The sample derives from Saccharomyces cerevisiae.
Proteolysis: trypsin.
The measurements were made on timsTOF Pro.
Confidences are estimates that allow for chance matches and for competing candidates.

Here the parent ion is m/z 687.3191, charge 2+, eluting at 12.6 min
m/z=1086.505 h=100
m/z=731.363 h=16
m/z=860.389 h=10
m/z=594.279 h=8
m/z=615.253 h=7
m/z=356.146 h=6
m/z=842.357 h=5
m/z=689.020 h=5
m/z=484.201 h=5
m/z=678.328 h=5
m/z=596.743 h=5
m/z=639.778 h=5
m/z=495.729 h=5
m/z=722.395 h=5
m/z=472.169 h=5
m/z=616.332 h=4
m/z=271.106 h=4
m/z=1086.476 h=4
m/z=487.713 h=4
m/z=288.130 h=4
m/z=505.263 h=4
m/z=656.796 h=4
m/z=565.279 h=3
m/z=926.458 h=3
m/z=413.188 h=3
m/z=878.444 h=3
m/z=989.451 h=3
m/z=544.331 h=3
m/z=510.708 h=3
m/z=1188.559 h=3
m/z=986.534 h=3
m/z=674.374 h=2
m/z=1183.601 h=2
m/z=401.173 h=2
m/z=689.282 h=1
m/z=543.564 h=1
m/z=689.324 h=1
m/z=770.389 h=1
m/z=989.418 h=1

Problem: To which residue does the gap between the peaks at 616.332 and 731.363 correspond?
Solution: The observed gap, 115.031, agrees with the residue mass of aspartate (D), 115.027.

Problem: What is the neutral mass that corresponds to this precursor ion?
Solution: Neutral mass: 1372.624 Da; formula: (m/z − 1.00728) × 2.

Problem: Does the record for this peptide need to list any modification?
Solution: The answer is no.

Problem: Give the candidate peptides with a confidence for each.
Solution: WTPEEDQELAR [0.99]

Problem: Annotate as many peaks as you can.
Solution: 288.130 = b2, 356.146 = internal PEE, 594.279 = y10++, 616.332 = y5, 731.363 = y6, 989.451 = y8, 1086.505 = y9

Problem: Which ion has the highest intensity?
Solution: You are looking at y9 at m/z 1086.505, which corresponds to the last 9 residues (PEEDQELAR), charge 1+.

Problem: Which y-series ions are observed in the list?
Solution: y5, y6, y8, y9 and y10.

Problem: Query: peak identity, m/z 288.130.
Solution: m/z 288.130: b2, the first 2 residues (WT), charge 1+.